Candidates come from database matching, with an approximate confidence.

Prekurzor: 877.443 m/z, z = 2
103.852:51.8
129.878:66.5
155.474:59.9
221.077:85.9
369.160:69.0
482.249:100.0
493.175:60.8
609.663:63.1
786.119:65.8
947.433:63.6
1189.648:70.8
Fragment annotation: y(2) +SD (221.077) | b(3) +[Gln->pyro-Glu]-QWA (369.160) | b(4) +I (482.249)
Call: [Gln->pyro-Glu]-QWAIINGIIDPSELSD (tentative)
Neutral mass: 1752.871 Da

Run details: This sample is of Saccharomyces cerevisiae origin. Experimental condition: material: mitochondria; genotype: fmp40 deletion; method: Orbitrap Exploris 480, DDA positive mode. The protease used was trypsin. Dissociation method: HCD.